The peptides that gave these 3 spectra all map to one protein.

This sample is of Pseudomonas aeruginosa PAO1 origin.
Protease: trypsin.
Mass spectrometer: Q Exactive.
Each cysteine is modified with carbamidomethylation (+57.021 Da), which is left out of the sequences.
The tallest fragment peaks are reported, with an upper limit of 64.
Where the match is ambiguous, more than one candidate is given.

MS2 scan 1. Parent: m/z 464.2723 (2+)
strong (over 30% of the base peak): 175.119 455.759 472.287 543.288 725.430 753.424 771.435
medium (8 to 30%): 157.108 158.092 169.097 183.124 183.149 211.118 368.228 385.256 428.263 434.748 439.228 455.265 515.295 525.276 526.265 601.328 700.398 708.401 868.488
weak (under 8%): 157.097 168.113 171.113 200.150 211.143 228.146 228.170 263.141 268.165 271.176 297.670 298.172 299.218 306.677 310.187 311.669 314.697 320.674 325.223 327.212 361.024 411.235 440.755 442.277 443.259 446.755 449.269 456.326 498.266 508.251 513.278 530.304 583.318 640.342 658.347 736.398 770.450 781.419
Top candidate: RAVESPLR
How sure: very strong
Peak identities: y1-H2O = 157.11, y1-NH3 = 158.09, internal AV = 171.11, y1 = 175.12, internal PL-CO = 183.15, a2 = 200.15, b2-NH3 = 211.12, internal PL = 211.14, b2 = 228.15, b5-H2O++ = 263.14, y2-NH3 = 271.18, a3 = 299.22, b3-NH3 = 310.19, b6-H2O++ = 311.67, b6++ = 320.67, b3 = 327.21, y3-NH3 = 368.23, y3 = 385.26, b4-NH3 = 439.23, p-H2O++ = 455.27, p-NH3++ = 455.76, y4 = 472.29, a5 = 515.30, b5-H2O = 525.28, b5-NH3 = 526.27, b5 = 543.29, y5-H2O = 583.32, y5 = 601.33, b6 = 640.34, y6 = 700.40, a7 = 725.43, b7-NH3 = 736.40, b7 = 753.42, y7 = 771.44

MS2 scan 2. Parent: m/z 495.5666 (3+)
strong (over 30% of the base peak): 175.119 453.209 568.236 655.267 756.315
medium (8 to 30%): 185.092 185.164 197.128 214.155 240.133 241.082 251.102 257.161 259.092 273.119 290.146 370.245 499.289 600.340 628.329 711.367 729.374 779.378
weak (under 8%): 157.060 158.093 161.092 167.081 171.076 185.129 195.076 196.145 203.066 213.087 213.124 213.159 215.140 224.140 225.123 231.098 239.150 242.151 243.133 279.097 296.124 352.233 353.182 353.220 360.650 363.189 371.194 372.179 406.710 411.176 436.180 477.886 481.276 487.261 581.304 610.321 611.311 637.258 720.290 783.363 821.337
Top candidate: KQIEETTSDYDR
How sure: very strong
Peak identities: y1-NH3 = 158.09, y1 = 175.12, internal SD = 203.07, internal ET-H2O = 213.09, internal QI-CO = 214.16, internal IE-CO = 215.14, internal IE-H2O = 225.12, internal ET = 231.10, b2-H2O = 239.15, b2-NH3 = 240.13, internal EE-H2O = 241.08, internal QI = 242.15, internal IE = 243.13, internal DY-CO = 251.10, b2 = 257.16, internal EE = 259.09, y2-NH3 = 273.12, internal DY = 279.10, y2 = 290.15, b3-H2O = 352.23, internal QIE-H2O = 353.18, b3-NH3 = 353.22, b3 = 370.25, internal QIE = 371.19, internal IEE = 372.18, b7-H2O++ = 406.71, y3-NH3 = 436.18, y3 = 453.21, b4-H2O = 481.28, b4 = 499.29, y4 = 568.24, b5-H2O = 610.32, b5 = 628.33, y5-H2O = 637.26, y5 = 655.27, b6-H2O = 711.37, b6 = 729.37, y6 = 756.32

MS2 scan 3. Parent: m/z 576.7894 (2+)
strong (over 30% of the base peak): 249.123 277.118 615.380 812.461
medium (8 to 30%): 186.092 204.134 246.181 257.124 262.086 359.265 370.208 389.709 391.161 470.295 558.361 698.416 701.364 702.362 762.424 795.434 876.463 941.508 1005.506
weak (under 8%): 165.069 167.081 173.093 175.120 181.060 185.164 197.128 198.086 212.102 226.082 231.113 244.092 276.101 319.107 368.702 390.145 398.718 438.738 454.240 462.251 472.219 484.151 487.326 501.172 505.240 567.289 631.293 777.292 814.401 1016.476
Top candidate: FENM(ox)GAQLVK
How sure: very strong
Peak identities: internal EN-H2O = 226.08, internal EN = 244.09, y2 = 246.18, a2 = 249.12, internal GAQ = 257.12, internal NM(ox) = 262.09, internal M(ox)GA = 276.10, b2 = 277.12, internal NM(ox)G = 319.11, y3 = 359.27, internal GAQL = 370.21, internal NM(ox)GA = 390.15, b3 = 391.16, y8++ = 438.74, y4-NH3 = 470.30, y4 = 487.33, y5 = 558.36, y6 = 615.38, y7-CH4SO = 698.42, y7 = 762.42, b7-NH3 = 777.29, y8-CH4SO = 812.46, y8 = 876.46, y9-CH4SO = 941.51, y9 = 1005.51

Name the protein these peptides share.
Chaperonin GroEL (groEL, P30718).

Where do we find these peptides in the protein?
FENMGAQLVK (66-75), KQIEETTSDYDR (351-362), RAVESPLR (445-452).

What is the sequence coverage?
The protein has 547 residues and they cover 30 of them (5%).